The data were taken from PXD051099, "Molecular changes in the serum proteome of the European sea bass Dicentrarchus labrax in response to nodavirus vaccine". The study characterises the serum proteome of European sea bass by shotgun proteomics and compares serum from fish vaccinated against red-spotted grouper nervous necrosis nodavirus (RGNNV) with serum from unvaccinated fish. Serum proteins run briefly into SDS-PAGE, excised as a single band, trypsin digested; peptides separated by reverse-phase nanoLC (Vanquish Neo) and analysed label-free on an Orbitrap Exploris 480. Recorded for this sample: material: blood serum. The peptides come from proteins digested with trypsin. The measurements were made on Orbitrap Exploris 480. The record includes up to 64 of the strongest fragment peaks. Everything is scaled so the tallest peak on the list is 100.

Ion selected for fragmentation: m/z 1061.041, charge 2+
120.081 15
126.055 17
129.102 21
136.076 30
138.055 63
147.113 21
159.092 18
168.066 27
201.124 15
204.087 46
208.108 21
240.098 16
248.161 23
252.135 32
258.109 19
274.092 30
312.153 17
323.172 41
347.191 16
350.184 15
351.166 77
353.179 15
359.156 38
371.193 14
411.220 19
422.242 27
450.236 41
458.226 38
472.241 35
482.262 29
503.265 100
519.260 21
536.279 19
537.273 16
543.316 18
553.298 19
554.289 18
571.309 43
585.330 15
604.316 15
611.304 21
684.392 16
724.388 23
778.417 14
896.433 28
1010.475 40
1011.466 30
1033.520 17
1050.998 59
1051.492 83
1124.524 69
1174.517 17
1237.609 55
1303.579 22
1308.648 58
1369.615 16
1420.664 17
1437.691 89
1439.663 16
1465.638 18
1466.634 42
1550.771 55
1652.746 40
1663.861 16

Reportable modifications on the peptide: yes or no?
The answer is no.

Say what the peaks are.
y1 +K at 147.113; y2 +T at 248.161; y3 +Y at 411.220; y4 +A at 482.262; y5 +E at 611.304; y6 +L at 724.388; y8 +GD at 896.433; y9 +N at 1010.475; y10 +N at 1124.524; y11 +I at 1237.609; y12 +A at 1308.648; y13 +E at 1437.691; y14 +I at 1550.771; y15 +L at 1663.861; b2 +VT at 201.124; b4 +EQ at 458.226; b5 +L at 571.309; b6 +I at 684.392; y1-H2O at 129.102; y13-NH3 at 1420.664; b3-H2O at 312.153; b5-H2O at 553.298; a5 at 543.316; internal TEQ at 359.156; internal EQL at 371.193; internal TEQL at 472.241; imm Y at 136.076

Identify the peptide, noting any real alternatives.
- VTEQLIEAINNGDLEAYTK (0.99)

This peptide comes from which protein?
calcium/calmodulin-dependent protein kinase (camk2d1, A0A8C4HNH2), residues 380 to 398.